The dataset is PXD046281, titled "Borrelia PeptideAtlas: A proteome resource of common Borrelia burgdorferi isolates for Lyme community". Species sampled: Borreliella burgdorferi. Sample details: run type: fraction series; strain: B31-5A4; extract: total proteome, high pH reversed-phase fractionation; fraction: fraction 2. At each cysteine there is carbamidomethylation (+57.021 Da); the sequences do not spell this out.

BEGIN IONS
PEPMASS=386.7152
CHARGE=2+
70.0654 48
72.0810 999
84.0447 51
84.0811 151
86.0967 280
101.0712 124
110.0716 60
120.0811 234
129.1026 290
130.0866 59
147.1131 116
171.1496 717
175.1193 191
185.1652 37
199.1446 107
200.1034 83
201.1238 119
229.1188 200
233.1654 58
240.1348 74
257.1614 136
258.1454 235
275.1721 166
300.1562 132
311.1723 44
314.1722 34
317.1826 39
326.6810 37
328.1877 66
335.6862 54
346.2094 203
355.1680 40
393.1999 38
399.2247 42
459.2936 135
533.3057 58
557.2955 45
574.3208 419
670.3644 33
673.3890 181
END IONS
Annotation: 72.0810 (imm. V), 129.1026 (y1-H2O), 86.0967 (imm. L/I), 258.1454 (y2-NH3), 346.2094 (y3), 673.3890 (y6), 275.1721 (y2), 84.0811 (imm. K-NH3), 257.1614 (y2-H2O), 300.1562 (a3), 101.0712 (imm. Q), 147.1131 (y1), 328.1877 (y6-H2O^2), 130.0866 (y1-NH3), 84.0447 (imm. Q-NH3), 399.2247 (internal LDVA)
Possible peptides:
* (ac)-GLDVAQK [99%]
Modifications: acetylation on the N-terminus
Formula: C33H57N9O12
Theoretical neutral mass: 771.4127 Da
Precursor mass error: +4.1 ppm
Share of listed intensity explained: 53%
Bonds covered: 4 of 6
Measured neutral mass: 771.416 Da
Residues whose order the peaks leave open: L2-V4